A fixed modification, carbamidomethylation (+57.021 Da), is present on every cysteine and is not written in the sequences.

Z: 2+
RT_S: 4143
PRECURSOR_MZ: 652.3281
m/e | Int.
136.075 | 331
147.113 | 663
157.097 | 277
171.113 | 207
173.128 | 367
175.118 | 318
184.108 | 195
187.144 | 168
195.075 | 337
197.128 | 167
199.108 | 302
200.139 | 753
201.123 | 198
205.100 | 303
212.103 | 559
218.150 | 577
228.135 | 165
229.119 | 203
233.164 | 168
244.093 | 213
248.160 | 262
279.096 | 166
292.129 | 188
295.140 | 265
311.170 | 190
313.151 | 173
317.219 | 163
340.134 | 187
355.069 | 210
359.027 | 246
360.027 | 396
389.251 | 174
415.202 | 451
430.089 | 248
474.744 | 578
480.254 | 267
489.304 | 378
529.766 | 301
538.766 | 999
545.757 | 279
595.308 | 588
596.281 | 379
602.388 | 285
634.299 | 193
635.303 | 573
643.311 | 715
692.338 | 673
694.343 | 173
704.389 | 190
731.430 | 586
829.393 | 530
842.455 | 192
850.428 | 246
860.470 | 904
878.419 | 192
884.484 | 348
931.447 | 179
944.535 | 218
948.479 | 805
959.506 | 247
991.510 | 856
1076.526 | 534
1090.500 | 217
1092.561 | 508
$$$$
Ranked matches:
1. NPTMEEITAVAK | almost certain
Formula: C55H94N14O20S
Precursor mass error: -5.6 ppm
Intensity explained: 36%
Bonds covered: 10 of 11
Measured neutral mass: 1302.642 Da
Order not fixed by the main ion series: T8-A9
Explained peaks: [(147.113, "y1"), (184.108, "a2"), (195.075, "b2-NH3"), (200.139, "y2-H2O"), (201.123, "y2-NH3"), (212.103, "b2"), (218.150, "y2"), (295.140, "b3-H2O"), (313.151, "b3"), (317.219, "y3"), (489.304, "y5"), (595.308, "y11²⁺"), (602.388, "y6"), (731.430, "y7"), (842.455, "y8-H2O"), (860.470, "y8"), (991.510, "y9"), (1092.561, "y10")]

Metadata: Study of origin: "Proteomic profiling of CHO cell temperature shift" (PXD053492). Organism(s): Cricetulus griseus. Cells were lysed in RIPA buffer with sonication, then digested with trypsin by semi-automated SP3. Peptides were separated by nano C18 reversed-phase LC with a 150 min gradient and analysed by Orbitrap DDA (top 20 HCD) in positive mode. Recorded for this sample: strain: CHO-K1 (monoclonal antibody producing); material: cells; medium: SFM-II; treatment: temperature shift to 31 °C. Proteins were proteolysed with trypsin. Setup: Orbitrap Eclipse, HCD.